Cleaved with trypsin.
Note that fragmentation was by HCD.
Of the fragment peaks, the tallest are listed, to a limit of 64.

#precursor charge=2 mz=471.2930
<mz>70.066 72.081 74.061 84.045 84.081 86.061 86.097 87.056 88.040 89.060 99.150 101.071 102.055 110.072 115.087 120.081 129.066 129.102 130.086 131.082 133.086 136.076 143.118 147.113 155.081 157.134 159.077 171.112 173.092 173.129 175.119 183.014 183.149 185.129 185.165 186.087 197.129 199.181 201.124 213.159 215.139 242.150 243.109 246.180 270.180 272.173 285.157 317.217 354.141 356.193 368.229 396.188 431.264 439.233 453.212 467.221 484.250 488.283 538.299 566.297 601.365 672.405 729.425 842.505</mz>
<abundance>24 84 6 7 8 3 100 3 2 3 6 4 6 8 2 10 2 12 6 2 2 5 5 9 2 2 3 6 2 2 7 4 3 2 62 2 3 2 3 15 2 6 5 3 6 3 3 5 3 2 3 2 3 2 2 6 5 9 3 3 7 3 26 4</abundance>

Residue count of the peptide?
Residues: 10.

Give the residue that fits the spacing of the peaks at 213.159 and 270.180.
gap=57.021; residue=glycine (G); residue mass=57.021

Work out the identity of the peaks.
72.081 -> V immonium, 84.081 -> K-NH3 immonium, 86.097 -> L/I immonium, 87.056 -> N immonium, 101.071 -> internal-GA-CO, 129.066 -> internal-GA, 129.102 -> y1-H2O, 130.086 -> y1-NH3, 143.118 -> internal-LG-CO, 147.113 -> y1, 157.134 -> internal-AL-CO, 171.112 -> internal-LG, 185.129 -> internal-AL, 185.165 -> a2, 186.087 -> internal-NA, 213.159 -> b2, 242.150 -> internal-LGA, 243.109 -> internal-GNA, 246.180 -> y2, 270.180 -> b3, 285.157 -> internal-LGN, 317.217 -> y3, 356.193 -> internal-ALGN, 431.264 -> y4, 488.283 -> y5, 601.365 -> y6, 672.405 -> y7, 729.425 -> y8, 842.505 -> y9

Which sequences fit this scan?
  VLGALGNAVK, 0.99

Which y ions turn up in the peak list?
y1, y2, y3, y4, y5, y6, y7, y8 and y9.